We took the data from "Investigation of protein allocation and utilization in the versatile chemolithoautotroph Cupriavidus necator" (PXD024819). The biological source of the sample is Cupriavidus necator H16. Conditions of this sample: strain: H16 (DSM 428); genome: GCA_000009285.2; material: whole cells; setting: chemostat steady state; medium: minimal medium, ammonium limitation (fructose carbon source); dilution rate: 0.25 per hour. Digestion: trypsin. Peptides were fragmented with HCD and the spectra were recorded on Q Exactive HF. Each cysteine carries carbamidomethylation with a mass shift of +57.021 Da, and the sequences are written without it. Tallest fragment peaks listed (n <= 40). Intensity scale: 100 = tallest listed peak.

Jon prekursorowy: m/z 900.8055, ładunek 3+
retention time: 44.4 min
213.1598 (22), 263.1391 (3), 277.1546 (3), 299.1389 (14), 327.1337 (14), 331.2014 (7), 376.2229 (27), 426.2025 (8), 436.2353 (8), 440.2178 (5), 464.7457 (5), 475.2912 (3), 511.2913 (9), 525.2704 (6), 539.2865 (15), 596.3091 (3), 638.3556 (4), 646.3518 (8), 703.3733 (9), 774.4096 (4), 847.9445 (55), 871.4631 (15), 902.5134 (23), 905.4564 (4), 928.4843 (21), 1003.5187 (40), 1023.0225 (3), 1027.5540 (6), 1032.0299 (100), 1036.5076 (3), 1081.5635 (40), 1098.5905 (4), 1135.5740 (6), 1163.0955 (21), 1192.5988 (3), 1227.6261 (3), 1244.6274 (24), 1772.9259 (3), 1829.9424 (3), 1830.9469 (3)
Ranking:
1. VIYYVGPVDPVRDEAVGPAGPTTATR, firm
Modified residues: none
Chemical formula: C121H190N32O38
Calculated monoisotopic mass: 2699.3919 Da
Source protein: Fumarate hydratase class I (fumA, Q0K8Q6)
Protein positions: 372-397
Protein's organism: Cupriavidus necator
Residues whose order the peaks leave open: V1-I2, P7-V8, P10-D13, P21-R26
Fragment ions:
213.1598 (22) (b2), 263.1391 (3) (int YV), 277.1546 (3) (int IY), 299.1389 (14) (int YY-CO), 327.1337 (14) (int YY), 331.2014 (7) (unknown), 376.2229 (27) (b3), 426.2025 (8) (int YYV), 436.2353 (8) (y9 2+), 440.2178 (5) (int IYY), 464.7457 (5) (y10 2+), 475.2912 (3) (unknown), 511.2913 (9) (a4), 525.2704 (6) (int PAGPTT), 539.2865 (15) (b4), 596.3091 (3) (unknown), 638.3556 (4) (b5), 646.3518 (8) (y6), 703.3733 (9) (y7), 774.4096 (4) (y8), 847.9445 (55) (y17 2+), 871.4631 (15) (y9), 902.5134 (23) (unknown), 905.4564 (4) (y18 2+), 928.4843 (21) (y10), 1003.5187 (40) (y20 2+), 1023.0225 (3) (y21-H2O 2+), 1027.5540 (6) (y11), 1032.0299 (100) (y21 2+), 1036.5076 (3) (unknown), 1081.5635 (40) (y22 2+), 1098.5905 (4) (y12), 1135.5740 (6) (unknown), 1163.0955 (21) (y23 2+), 1192.5988 (3) (unknown), 1227.6261 (3) (y13), 1244.6274 (24) (y24 2+), 1772.9259 (3) (b16), 1829.9424 (3) (b17), 1830.9469 (3) (b17 13C)